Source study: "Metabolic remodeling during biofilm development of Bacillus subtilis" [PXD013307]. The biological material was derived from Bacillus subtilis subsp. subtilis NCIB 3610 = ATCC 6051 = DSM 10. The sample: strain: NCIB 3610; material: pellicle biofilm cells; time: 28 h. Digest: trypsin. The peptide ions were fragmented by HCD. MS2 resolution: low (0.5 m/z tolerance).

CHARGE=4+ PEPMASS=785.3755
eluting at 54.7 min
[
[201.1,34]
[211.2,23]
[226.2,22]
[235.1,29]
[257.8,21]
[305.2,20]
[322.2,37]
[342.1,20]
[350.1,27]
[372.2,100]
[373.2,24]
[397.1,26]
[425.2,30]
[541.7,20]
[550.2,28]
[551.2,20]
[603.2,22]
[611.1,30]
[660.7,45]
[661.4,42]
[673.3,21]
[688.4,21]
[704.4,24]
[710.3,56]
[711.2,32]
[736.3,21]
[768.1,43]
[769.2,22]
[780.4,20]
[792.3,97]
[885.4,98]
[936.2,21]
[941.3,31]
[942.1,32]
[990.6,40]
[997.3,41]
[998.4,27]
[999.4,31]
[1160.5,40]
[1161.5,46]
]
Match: [Gln->pyro-Glu]-QLAEWKEEYPLWYVDNEEEGFKPQK
Match confidence: 0.99
Modifications: cyclisation to pyroglutamate on the N-terminus | Formula: C147H204N32O45 | Mass error: +2.2 ppm | Backbone bonds with an ion: 10 of 24 | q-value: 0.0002 | Protein match: Acetolactate synthase large subunit (ilvB, P37251) | Residues: 358-382
Labelled peaks:
| m/z | ion |
|---|---|
| 372.2 | y3 |
| 373.2 | y3 13C |
| 425.2 | b4 |
| 611.1 | b5 |
| 660.7 | y16³⁺ or y11²⁺ |
| 704.4 | y6 |
| 710.3 | y12²⁺ |
| 792.3 | y13²⁺ |
| 885.4 | y14²⁺ |
| 941.3 | y15²⁺ |
| 997.3 | b8 |
| 998.4 | b8 13C |
| 1160.5 | b9 |